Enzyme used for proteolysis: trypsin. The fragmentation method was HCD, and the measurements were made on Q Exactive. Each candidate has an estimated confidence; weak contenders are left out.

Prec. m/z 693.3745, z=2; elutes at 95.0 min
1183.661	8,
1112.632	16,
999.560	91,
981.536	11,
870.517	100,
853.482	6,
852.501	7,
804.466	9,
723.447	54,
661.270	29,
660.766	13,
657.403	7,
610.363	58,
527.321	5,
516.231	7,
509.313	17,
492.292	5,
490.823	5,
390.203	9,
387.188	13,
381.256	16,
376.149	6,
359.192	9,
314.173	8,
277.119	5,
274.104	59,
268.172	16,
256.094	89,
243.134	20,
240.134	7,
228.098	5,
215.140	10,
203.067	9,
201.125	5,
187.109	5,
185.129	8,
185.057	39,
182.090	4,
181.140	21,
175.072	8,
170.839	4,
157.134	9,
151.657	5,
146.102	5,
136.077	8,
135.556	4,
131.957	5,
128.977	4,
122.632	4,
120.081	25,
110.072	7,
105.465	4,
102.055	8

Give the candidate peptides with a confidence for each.
DSALEFLTQLSR[+6.0201]
Probability: 0.99
Not ruled out: none found

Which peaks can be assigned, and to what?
[(102.055, "imm. E"), (120.081, "imm. F"), (157.134, "internal AL-CO"), (175.072, "a2"), (181.140, "y1"), (185.057, "b2-H2O"), (185.129, "internal AL"), (201.125, "internal LS"), (203.067, "b2"), (215.140, "internal LT"), (243.134, "internal LE"), (256.094, "b3-H2O"), (268.172, "y2"), (274.104, "b3"), (277.119, "internal EF"), (314.173, "internal ALE"), (359.192, "a4"), (381.256, "y3"), (387.188, "b4"), (390.203, "internal LEF"), (492.292, "y4-NH3"), (509.313, "y4"), (516.231, "b5"), (610.363, "y5"), (723.447, "y6"), (852.501, "y7-H2O"), (853.482, "y7-NH3"), (870.517, "y7"), (999.560, "y8"), (1112.632, "y9")]

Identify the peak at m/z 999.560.
The m/z 999.560 peak is y8, meaning the last 8 residues (EFLTQLSR), charge 1+.